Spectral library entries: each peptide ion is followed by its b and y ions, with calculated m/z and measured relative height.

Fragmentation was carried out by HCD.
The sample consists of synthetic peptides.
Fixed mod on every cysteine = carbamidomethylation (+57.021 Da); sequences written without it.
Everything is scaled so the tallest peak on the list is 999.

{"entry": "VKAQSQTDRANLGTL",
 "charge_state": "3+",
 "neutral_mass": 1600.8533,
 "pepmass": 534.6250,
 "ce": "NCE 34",
 "mzs": [132.10,228.17,233.15,290.17,299.21,427.27,507.77,514.30,543.29,600.31,642.36,656.85,685.36,735.89,743.40,858.43,859.46,960.51,1199.61,1369.72],
 "intensities": [999,370,450,20,150,50,40,20,110,959,20,180,410,150,90,70,40,40,100,20],
 "label": ["y1","b2","y2","y3","b3","b4","b9++","b5","b10++","b11++","b6","b12++","b13++","b14++","b7","b8","y8","y9","b11","b13"]}

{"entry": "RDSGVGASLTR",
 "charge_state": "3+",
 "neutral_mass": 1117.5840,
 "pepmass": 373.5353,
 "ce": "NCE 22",
 "mzs": [175.12,195.13,238.65,258.13,274.16,276.17,286.64,302.67,322.16,359.17,365.68,389.25,416.19,476.28,515.26,547.32,572.28,604.34,643.32,730.35],
 "intensities": [50,10,110,60,50,290,90,10,30,10,30,290,999,999,509,150,669,549,180,40],
 "label": ["y1","y3++","y4++","b5++","y5++","y2","b6++","y6++","b7++","b3","b8++","y3","b4","y4","b5","y5","b6","y6","b7","b8"]}

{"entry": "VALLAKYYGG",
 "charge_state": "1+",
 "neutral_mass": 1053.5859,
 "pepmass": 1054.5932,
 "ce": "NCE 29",
 "mzs": [171.11,284.20,296.12,397.28,459.19,468.32,587.28,596.41,658.32,759.48,771.40,884.49,922.54,955.52,979.56],
 "intensities": [80,659,20,320,30,430,420,180,230,999,80,50,509,10,110],
 "label": ["b2","b3","y3","b4","y4","b5","y5","b6","y6","b7","y7","y8","b8","y9","b9"]}

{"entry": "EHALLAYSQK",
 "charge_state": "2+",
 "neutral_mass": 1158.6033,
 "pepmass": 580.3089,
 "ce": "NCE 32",
 "mzs": [147.11,267.11,275.17,338.15,362.20,451.23,507.26,515.79,525.27,564.31,596.30,635.35,709.39,798.41,822.47,885.45,893.51],
 "intensities": [350,999,110,599,400,140,50,270,260,110,460,160,410,50,370,20,649],
 "label": ["y1","b2","y2","b3","y3","b4","b9++","y9++","y4","b5","y5","b6","y6","b7","y7","b8","y8"]}

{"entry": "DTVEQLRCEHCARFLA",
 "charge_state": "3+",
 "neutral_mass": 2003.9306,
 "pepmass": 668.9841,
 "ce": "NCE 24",
 "mzs": [217.08,660.31,737.38,780.88,845.40,894.94],
 "intensities": [250,500,250,500,999,749],
 "label": ["b2","y10++","y6","y12++","y13++","y14++"]}

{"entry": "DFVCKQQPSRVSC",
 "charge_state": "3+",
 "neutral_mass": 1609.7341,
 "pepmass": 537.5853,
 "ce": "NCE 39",
 "mzs": [179.05,263.10,266.08,353.17,362.17,521.25,545.28,608.28,625.29,674.83,705.33,778.36,833.39,961.45,1089.55],
 "intensities": [240,370,110,50,50,50,60,170,70,20,999,30,180,190,60],
 "label": ["y1","b2","y2","y6++","b3","y4","y9++","y5","y10++","y11++","y6","b6","y7","y8","y9"]}